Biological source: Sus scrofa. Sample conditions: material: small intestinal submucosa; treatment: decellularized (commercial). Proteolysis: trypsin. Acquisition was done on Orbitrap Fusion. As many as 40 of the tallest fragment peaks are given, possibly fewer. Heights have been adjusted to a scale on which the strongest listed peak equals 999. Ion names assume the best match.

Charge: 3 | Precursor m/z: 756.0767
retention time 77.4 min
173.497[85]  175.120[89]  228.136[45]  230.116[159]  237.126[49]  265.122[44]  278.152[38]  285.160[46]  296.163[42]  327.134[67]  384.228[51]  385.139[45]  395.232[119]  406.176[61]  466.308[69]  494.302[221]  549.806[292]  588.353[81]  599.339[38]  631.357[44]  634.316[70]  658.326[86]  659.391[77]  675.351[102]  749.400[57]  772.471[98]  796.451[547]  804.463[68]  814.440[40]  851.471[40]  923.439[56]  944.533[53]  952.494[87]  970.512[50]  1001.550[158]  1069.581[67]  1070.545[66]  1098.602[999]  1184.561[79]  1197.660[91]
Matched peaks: 175.120 y1+, 588.353 y4+, 659.391 y5+, 772.471 y6+, 944.533 y8+, 1001.550 y9+, 1098.602 y10+, 549.806 y10++, 1197.660 y11+, 599.339 y11++, 796.451 y15++, 384.228 b4+, 675.351 b6+, 970.512 b9+, 1069.581 b10+, 851.471 y16-H2O++, 658.326 b6-NH3+, 952.494 b9-H2O+, 228.136 internal-IN, 278.152 internal-PPT-H2O, 285.160 internal-GIN, 296.163 internal-PPT, 327.134 internal-PGGD, 395.232 internal-PPTV, 406.176 internal-NYQ, 494.302 internal-PPTVV
Sequence: VGINYQPPTVVPGGDLAK[+58.0055]VQR (0.70)
Measured neutral mass: 2265.208 Da